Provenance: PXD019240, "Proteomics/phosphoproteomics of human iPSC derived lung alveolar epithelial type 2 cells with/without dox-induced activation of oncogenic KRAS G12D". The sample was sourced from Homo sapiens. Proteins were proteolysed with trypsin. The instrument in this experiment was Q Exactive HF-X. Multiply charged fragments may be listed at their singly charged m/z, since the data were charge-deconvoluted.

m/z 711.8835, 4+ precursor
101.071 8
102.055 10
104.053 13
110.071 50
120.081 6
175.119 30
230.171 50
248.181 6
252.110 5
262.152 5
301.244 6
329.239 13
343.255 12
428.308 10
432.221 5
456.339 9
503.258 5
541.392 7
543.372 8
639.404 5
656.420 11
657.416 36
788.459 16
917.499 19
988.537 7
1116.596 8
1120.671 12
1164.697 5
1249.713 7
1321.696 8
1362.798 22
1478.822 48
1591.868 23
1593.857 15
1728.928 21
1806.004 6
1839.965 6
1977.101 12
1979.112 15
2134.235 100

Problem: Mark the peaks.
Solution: 175.119 [y1], 432.221 [y4], 503.258 [y5], 1120.671 [y8], 1249.713 [y9], 1362.798 [y10], 1591.868 [y12], 1728.928 [y13], 343.255 [b1], 456.339 [b2], 543.372 [b3], 657.416 [b4], 788.459 [b5], 917.499 [b6], 988.537 [b7], 1116.596 [b8], 1839.965 [y14-NH3], 639.404 [b4-H2O], 252.110 [int(HN)], 101.071 [immonium Q], 102.055 [immonium E], 104.053 [immonium M], 110.071 [immonium H], 120.081 [immonium F], 230.171 [whole tag]

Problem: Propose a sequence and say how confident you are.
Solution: [+229.1629]-LLSNMEAQHNDLEFK[+229.1629]LAGAER
Confidence: confident
Next best: none

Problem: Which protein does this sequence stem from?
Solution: Golgin subfamily A member 4 (GOLGA4, Q13439), residues 1917 to 1937.